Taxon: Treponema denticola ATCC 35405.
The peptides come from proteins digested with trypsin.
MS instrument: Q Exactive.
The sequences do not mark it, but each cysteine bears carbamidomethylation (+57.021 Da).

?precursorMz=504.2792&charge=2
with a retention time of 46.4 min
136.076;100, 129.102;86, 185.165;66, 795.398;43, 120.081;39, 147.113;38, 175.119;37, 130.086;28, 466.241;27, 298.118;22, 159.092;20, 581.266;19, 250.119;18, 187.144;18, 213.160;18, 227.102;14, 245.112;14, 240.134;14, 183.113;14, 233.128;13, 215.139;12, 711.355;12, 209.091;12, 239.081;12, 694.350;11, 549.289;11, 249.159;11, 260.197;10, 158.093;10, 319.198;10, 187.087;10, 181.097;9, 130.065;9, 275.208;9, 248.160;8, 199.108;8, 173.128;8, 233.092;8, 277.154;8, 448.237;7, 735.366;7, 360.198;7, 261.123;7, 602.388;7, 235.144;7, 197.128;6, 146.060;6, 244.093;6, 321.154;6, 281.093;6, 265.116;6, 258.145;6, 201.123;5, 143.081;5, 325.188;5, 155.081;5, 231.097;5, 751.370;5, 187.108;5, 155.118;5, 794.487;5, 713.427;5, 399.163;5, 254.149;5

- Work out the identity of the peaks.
  - y1+, 175.119
- y3+, 466.241
- y4+, 581.266
- y5+, 694.350
- y6+, 795.398
- b2+, 213.160
- y1-NH3+, 158.093
- y2-NH3+, 321.154
- a2+, 185.165
- imm Y, 136.076

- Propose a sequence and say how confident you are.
  VITIDQYR, probability 0.99